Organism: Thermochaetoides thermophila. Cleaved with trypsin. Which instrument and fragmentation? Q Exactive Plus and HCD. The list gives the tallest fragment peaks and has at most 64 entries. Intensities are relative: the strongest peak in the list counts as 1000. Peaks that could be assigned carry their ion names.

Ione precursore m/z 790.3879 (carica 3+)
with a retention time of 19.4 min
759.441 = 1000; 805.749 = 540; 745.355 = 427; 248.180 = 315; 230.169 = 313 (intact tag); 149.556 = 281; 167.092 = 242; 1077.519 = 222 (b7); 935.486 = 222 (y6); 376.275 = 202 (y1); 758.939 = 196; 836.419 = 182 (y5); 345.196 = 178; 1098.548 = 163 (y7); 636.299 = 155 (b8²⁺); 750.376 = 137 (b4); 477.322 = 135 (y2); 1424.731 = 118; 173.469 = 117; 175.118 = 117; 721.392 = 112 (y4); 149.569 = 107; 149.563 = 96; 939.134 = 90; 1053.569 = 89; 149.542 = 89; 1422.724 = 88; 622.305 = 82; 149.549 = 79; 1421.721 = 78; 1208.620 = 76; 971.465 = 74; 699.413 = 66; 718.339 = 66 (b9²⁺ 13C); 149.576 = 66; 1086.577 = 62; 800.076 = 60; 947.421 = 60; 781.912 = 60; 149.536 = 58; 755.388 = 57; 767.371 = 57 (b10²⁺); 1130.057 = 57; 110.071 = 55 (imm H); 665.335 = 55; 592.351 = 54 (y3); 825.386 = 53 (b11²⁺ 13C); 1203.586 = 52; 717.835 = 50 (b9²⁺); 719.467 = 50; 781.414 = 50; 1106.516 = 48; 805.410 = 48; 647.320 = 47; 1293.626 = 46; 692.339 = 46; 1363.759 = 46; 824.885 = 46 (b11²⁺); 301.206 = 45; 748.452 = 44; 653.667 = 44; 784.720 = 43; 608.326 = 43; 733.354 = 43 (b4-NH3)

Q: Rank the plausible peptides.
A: [TMT6plex]-FMQNPTEH[Carbamidomethyl]YVDEDTK[TMT6plex]
Confidence in the match: 90%
Lower-ranked matches: -

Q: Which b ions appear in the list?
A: b4, b7, b8, b9, b10 and b11.

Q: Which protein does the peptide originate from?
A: ATP-dependent RNA helicase SUB2 (CTHT_0012740, G0S189, Chaetomium thermophilum), residues 249 to 263.